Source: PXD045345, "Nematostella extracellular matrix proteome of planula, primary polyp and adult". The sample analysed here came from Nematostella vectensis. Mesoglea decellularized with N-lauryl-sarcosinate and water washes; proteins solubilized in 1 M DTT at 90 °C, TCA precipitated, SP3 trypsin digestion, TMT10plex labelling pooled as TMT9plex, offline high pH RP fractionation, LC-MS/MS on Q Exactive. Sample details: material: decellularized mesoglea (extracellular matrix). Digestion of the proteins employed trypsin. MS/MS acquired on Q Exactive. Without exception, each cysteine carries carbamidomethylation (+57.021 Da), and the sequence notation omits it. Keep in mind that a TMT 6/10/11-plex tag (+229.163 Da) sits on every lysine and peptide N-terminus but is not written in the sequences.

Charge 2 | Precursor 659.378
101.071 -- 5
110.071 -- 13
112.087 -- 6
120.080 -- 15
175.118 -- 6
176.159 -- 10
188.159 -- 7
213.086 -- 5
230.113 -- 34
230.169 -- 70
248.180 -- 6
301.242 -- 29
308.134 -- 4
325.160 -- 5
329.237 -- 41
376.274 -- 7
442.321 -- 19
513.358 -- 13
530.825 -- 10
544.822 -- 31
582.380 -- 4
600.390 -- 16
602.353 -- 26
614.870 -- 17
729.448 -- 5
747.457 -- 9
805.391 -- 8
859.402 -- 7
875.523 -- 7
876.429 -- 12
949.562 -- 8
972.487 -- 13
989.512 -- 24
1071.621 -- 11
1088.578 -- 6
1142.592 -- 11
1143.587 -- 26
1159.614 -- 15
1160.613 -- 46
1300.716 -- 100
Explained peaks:
m/z 230.113: y2 +PN
m/z 805.391: y7
m/z 876.429: y8 +A
m/z 989.512: y9 +I
m/z 329.237: b1 +V
m/z 442.321: b2 +I
m/z 513.358: b3 +A
m/z 600.390: b4 +S
m/z 747.457: b5 +F
m/z 875.523: b6 +Q
m/z 544.822: b8++ +GR
m/z 213.086: y2-NH3
m/z 859.402: y8-NH3
m/z 972.487: y9-NH3
m/z 582.380: b4-H2O
m/z 729.448: b5-H2O
m/z 301.242: a1
m/z 101.071: imm Q
m/z 112.087: imm R-NH3
m/z 120.080: imm F
m/z 230.169: whole tag
Rank 1: VIASFQGRPN (0.99)
Modified residues: only the fixed ones; Formula: C56[13C]4H97N16[15N]O16; Monoisotopic mass: 1316.7404 Da; Matched intensity: 53%; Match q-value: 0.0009; Species: Nematostella vectensis; Observed mass: 1316.741 Da; Peptide ends: one end was not made by the enzyme